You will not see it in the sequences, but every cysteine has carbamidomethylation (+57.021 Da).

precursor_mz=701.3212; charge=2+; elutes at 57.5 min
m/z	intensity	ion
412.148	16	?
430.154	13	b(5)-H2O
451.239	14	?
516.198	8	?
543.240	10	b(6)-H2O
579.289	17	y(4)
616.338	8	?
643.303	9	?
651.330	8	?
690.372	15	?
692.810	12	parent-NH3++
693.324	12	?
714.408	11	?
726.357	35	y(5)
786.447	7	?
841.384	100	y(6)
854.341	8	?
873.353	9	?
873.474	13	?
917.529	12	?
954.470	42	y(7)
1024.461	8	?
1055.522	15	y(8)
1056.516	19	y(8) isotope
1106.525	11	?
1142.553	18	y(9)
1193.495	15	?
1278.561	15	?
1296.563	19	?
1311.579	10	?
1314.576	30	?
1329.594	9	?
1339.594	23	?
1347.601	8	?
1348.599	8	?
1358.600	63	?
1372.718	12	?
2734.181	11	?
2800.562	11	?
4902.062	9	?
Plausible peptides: {"DGSSTIDFQEFR": "99%"}
Formula: C60H88N16O23
Error: +5.0 ppm
Matched intensity: 40%
Cleavages seen: 6 of 11
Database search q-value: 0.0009
Neutral mass: 1400.628 Da
Order not fixed by the main ion series: D1-S3, Q9-R12

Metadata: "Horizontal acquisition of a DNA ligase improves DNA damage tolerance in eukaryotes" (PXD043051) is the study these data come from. Material from Adineta vaga was analysed. Sample details: material: whole animal soluble protein extract. Proteolytic enzyme: trypsin. The instrument used was timsTOF Pro.